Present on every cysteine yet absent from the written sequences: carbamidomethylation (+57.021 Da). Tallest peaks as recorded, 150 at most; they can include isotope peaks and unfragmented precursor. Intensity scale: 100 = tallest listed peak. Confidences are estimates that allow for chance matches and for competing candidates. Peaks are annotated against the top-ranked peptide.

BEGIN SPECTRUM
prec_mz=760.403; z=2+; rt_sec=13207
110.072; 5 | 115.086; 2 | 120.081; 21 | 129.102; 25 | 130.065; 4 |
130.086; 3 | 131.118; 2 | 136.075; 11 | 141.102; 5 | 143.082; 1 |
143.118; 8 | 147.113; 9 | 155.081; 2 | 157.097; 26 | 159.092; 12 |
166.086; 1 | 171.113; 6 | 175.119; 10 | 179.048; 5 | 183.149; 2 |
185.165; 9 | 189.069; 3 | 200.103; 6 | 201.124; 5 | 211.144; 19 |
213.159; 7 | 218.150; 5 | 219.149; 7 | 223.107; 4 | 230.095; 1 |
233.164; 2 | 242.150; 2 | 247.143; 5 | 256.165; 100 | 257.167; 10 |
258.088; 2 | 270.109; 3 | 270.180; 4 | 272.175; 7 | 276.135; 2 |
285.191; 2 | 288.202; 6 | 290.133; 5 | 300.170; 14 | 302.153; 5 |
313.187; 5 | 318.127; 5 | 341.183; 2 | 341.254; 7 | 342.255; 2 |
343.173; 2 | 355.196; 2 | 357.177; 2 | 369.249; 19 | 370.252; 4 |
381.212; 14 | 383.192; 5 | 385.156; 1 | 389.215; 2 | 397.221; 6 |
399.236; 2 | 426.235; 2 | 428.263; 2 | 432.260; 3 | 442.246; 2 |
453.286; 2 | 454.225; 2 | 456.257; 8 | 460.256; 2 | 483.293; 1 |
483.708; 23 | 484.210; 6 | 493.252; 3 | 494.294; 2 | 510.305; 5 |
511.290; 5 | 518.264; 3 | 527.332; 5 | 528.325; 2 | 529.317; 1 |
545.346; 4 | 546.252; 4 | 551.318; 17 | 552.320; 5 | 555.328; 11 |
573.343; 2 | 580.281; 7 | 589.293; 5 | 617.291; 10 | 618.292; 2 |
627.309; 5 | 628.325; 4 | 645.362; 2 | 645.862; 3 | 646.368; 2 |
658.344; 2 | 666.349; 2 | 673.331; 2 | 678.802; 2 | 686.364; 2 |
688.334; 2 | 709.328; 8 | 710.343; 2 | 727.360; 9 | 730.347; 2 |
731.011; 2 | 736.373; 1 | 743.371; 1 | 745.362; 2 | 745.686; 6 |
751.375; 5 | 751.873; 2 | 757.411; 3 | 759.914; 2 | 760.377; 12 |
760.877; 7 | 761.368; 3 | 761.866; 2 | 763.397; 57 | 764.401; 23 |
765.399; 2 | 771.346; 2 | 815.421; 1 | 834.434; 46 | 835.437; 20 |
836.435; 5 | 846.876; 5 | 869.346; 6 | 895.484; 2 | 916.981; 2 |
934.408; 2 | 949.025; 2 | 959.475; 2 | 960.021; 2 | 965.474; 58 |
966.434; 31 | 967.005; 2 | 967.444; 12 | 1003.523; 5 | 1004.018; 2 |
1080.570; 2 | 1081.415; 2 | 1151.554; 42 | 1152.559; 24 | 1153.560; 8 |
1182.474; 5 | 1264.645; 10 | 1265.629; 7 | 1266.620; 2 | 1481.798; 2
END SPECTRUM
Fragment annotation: {"147.113": "y1", "218.150": "y2", "381.212": "y3", "494.294": "y4", "551.318": "y5", "666.349": "y6", "763.397": "y7", "834.434": "y8", "965.474": "y9", "1151.554": "y10", "1264.645": "y11", "157.097": "b2", "256.165": "b3", "369.249": "b4", "555.328": "b5", "686.364": "b6", "757.411": "b7", "130.086": "y1-NH3", "201.124": "y2-NH3", "129.102": "a2", "341.254": "a4", "527.332": "a5", "143.118": "internal GL-CO", "171.113": "internal GL", "185.165": "internal VL-CO", "213.159": "internal VL", "270.109": "internal PDG", "272.175": "internal LW-CO", "290.133": "internal WM-CO", "300.170": "internal LW", "318.127": "internal WM", "383.192": "internal PDGL", "399.236": "internal VLW", "546.252": "internal PDGLY", "617.291": "internal PDGLYA", "136.075": "Imm-Y", "159.092": "Imm-W", "257.167": "b3 isotope", "342.255": "a4 isotope", "370.252": "b4 isotope", "552.320": "y5 isotope", "618.292": "internal PDGLYA isotope", "764.401": "y7 isotope", "765.399": "y7 2nd isotope", "835.437": "y8 isotope", "836.435": "y8 2nd isotope", "1152.559": "y10 isotope", "1153.560": "y10 2nd isotope"}
Hits:
#1 GVVLWMAPDGLYAK - 99%
Mods: none
Monoisotopic mass: 1518.7905 Da
Matched intensity: 61%
Cleavages seen: 12 of 13
From protein: Interferon regulatory factor 4 (IRF4, Q15306)
Species: Homo sapiens
Precursor neutral mass: 1518.791 Da
Residues the ladder does not order: G1-V2

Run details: Taxon: Homo sapiens. The sample: material: peripheral blood mononuclear cell nuclear extract; treatment: none (nuclear proteome); extract: nuclear extract, FASP digest; method: label-free, SAX fractionation; fraction: SAX pH 6. Digestion: trypsin. Fragmentation used: HCD.